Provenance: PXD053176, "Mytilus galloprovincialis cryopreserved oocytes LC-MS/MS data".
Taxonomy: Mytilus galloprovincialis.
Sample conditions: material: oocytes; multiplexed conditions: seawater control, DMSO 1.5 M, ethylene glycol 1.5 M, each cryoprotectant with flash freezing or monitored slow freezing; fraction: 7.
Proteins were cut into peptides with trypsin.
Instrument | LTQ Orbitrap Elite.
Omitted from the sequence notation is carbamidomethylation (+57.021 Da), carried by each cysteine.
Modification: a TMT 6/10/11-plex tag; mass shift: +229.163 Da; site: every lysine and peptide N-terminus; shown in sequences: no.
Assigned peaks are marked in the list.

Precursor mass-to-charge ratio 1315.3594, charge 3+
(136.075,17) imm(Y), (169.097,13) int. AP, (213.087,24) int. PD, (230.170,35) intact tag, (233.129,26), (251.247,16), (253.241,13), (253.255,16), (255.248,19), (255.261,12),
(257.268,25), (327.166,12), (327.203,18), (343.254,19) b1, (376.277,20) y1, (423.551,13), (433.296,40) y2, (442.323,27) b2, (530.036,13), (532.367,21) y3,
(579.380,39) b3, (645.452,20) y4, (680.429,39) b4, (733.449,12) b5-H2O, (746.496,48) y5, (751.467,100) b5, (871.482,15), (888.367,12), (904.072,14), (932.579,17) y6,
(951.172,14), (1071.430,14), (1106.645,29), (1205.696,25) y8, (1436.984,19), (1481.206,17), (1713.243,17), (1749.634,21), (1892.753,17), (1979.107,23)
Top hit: IVHTAPSGIVQSVNYPDPYPASTDCLWTIVGK
P(correct): 0.90
Elemental formula: C174[13C]8H281N41[15N]2O52S; Calculated monoisotopic mass: 3943.0596 Da; Share of listed intensity explained: 57%; Bonds covered: 12 of 31; Protein's organism: Mytilus galloprovincialis; Observed mass: 3943.056 Da